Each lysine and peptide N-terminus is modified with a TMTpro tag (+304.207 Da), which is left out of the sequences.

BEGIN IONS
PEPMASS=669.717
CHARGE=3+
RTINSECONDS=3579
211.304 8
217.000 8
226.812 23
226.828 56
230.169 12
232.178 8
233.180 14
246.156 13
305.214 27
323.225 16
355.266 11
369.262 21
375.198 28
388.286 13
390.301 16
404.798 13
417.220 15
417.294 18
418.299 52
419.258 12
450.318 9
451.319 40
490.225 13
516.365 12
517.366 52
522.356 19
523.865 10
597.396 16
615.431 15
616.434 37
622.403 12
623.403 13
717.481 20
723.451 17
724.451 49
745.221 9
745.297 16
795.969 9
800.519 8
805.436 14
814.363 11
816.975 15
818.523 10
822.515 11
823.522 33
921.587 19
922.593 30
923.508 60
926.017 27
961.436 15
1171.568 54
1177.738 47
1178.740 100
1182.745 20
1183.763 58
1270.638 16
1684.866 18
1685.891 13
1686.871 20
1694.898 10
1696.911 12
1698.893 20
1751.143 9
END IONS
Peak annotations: {"417.220": "y4", "814.363": "y7", "961.436": "y8", "1171.568": "y10", "1270.638": "y11", "369.262": "b1^2+", "523.865": "b4^2+", "597.396": "b5^2+", "795.969": "b8^2+", "305.214": "whole tag"}
Candidate sequences:
1) KVPIFHMEAGNR | 0.90
PTMs: only the fixed ones
Calculated mass: 2006.1381 Da
Backbone bonds with an ion: 5 of 11
Protein: Capsular polysaccharide synthesis enzyme Cap5G (capG, Q6MME0)
Precursor neutral mass: 2006.129 Da
Further peaks fit a co-eluting peptide: LVVTTAK, 2+, precursor 670.44. Ions: y1 451.319, b2 517.366, y2 522.356, b3 616.434, y3 623.403, b4 717.481, y4 724.451, y5 823.522, y6 922.593

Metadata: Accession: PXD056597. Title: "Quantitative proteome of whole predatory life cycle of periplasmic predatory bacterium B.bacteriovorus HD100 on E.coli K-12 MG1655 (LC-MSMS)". The analysed material came from Bdellovibrio bacteriovorus HD100. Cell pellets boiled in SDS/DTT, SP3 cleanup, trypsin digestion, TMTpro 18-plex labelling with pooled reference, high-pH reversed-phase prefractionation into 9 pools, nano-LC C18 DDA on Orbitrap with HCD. Sample conditions: strain: HD100 and K-12 MG1655; material: cell pellet; genotype: wild type; medium: Ca/HEPES buffer. The digestion used trypsin. Run on Orbitrap Fusion Lumos.